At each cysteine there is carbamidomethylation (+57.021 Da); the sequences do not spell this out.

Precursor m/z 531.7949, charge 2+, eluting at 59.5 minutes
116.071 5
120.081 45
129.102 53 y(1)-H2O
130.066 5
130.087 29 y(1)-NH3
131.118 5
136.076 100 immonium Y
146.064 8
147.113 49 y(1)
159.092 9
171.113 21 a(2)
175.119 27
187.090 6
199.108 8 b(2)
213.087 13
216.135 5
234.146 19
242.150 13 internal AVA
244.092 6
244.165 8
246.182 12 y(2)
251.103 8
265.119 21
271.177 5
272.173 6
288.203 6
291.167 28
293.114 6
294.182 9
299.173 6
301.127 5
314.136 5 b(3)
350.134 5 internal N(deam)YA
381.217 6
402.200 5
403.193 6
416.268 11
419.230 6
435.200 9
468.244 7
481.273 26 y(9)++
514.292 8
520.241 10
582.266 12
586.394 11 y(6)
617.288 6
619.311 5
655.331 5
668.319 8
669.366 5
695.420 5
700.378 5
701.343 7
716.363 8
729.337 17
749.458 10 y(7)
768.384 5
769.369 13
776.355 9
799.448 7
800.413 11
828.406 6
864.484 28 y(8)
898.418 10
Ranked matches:
  TPN(deam)YAVAVVK, 0.99
Precursor error: -0.4 ppm; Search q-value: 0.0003; Protein match: Transferrin (692564, O97158)

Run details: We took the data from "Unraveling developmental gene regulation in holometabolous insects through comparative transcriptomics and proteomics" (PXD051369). Species of origin: Bombyx mori. Recorded for this sample: material: whole animal; time: pupa, day 3 post-pupation; stage: pupa. Enzyme used for proteolysis: trypsin. MS/MS on Orbitrap Exploris 480, fragmentation by HCD.